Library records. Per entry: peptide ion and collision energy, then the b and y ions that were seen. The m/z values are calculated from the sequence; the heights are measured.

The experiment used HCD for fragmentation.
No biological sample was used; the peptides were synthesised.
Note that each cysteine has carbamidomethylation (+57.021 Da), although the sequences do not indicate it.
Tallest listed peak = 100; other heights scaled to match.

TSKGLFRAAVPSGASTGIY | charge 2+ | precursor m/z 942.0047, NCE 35
182.081 11 y_1
189.087 5 b_2
295.165 9 y_2
317.182 2 b_3
352.187 1 y_3
374.203 3 b_4
466.769 3 b_9++
487.287 2 b_5
516.303 8 b_10++
564.830 4 b_11++
608.346 3 b_12++
625.330 2 y_13++
634.356 2 b_6
636.857 9 b_13++
672.375 18 b_14++
715.891 6 b_15++
766.415 2 b_16++
790.457 8 b_7
794.926 11 b_17++
851.468 2 b_18++
852.410 14 y_9
861.494 5 b_8
932.531 25 b_9
1031.600 100 b_10
1128.652 2 b_11
1215.684 5 b_12
1249.654 3 y_13
1272.706 9 b_13
1343.743 12 b_14
1396.722 3 y_14
1430.775 4 b_15
1509.806 2 y_15
1531.823 1 b_16
1566.828 6 y_16
1588.844 11 b_17

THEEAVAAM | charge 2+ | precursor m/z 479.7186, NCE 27
150.058 100 y_1
221.095 47 y_2
239.114 12 b_2
292.133 6 y_3
334.156 6 b_6++
368.156 5 b_3
369.674 12 b_7++
405.193 2 b_8++
497.199 5 b_4
568.236 40 b_5
667.305 66 b_6
720.323 8 y_7
738.342 96 b_7
809.379 48 b_8

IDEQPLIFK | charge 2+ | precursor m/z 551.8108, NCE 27
147.113 9 y_1
229.118 56 b_2
294.181 27 y_2
309.205 4 y_5++
358.161 15 b_3
407.265 12 y_3
437.755 5 y_7++
486.219 13 b_4
495.269 1 y_8++
520.349 3 y_4
583.272 3 b_5
617.402 100 y_5
696.356 7 b_6
745.461 18 y_6
809.440 4 b_7
874.503 68 y_7
956.509 2 b_8
989.530 95 y_8

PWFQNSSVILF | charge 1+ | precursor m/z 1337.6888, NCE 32
166.086 4 y_1
284.139 100 b_2
431.208 47 b_3
559.266 42 b_4
673.309 18 b_5
760.341 15 b_6
847.373 11 b_7
946.442 9 b_8
1059.526 7 b_9

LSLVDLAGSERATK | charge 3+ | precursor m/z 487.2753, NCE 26
147.113 2 y_1
201.123 28 b_2
248.160 1 y_2
314.207 3 b_3
374.701 3 y_7++
410.220 6 y_8++
413.276 2 b_4
466.762 15 y_9++
475.299 2 y_4
524.275 44 y_10++
528.303 2 b_5
573.809 59 y_11++
604.341 1 y_5
630.351 81 y_12++
673.867 100 y_13++
691.373 3 y_6
748.395 20 y_7
819.432 17 y_8
932.516 5 y_9
1047.543 8 y_10

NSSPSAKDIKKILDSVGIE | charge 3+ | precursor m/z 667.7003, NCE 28
148.060 68 y_1
202.082 34 b_2
261.145 16 y_2
289.114 7 b_3
318.166 8 y_3
417.234 2 y_4
504.266 2 y_5
607.871 7 y_11++
635.362 2 b_12++
691.904 4 b_13++
749.417 5 b_14++
787.358 8 b_8
792.933 5 b_15++
808.467 1 y_15++
842.467 26 b_16++
856.993 31 y_16++
870.978 100 b_17++
900.509 16 y_17++
927.520 38 b_18++
944.025 5 y_18++
1028.537 1 b_10

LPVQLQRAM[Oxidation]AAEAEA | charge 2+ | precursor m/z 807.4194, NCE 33
211.144 100 b_2
219.098 17 y_2
290.135 17 y_3
310.213 31 b_3
419.177 4 y_4
438.271 56 b_4
453.780 6 b_8++
527.297 35 b_9++
551.355 9 b_5
562.816 37 b_10++
598.334 30 b_11++
662.856 54 b_12++
679.414 7 b_6
698.374 19 b_13++
835.515 11 b_7
906.552 9 b_8
935.425 9 y_9
1053.587 9 b_9
1063.484 9 y_10
1124.625 9 b_10
1176.568 19 y_11
1195.662 13 b_11
1304.626 17 y_12
1324.704 17 b_12
1403.695 9 y_13

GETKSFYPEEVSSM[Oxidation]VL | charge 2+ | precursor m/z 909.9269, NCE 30
132.102 3 y_1
187.071 11 b_2
231.170 25 y_2
288.119 7 b_3
378.206 23 y_3
416.214 9 b_4
455.719 3 b_8++
465.238 8 y_4
503.246 16 b_5
520.240 13 b_9++
552.270 9 y_5
584.761 22 b_10++
634.296 10 b_11++
650.314 21 b_6
651.338 11 y_6
677.812 4 b_12++
721.328 2 b_13++
780.381 3 y_7
794.845 3 b_14++
813.378 100 b_7
1006.476 32 y_9
1039.473 12 b_9
1168.516 30 b_10
1169.539 27 y_10
1267.584 21 b_11
1354.616 9 b_12
1441.648 4 b_13
1588.684 3 b_14

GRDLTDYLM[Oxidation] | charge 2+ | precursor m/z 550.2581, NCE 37
166.053 65 y_1
214.130 2 b_2
279.137 14 y_2
329.157 4 b_3
442.241 2 b_4
543.289 3 b_5
658.315 100 b_6
821.379 38 b_7
934.463 10 b_8

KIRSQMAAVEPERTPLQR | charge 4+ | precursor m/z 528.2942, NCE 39
175.119 59 y_1
242.186 2 b_2
243.163 4 b_4++
257.161 2 y_4++
303.178 5 y_2
307.193 4 b_5++
332.858 2 y_8+++
372.713 5 b_6++
385.735 19 y_6++
398.287 2 b_3
408.231 7 b_7++
416.262 4 y_3
443.750 8 b_8++
498.783 100 y_8++
513.314 15 y_4
563.304 28 y_9++
612.838 41 y_10++
614.362 10 y_5
623.664 13 y_16+++
648.357 73 y_11++
661.358 58 y_17+++
683.875 51 y_12++
744.419 6 b_6
749.396 10 y_13++
799.428 4 b_14++
815.456 5 b_7
856.941 4 y_15++
886.493 8 b_8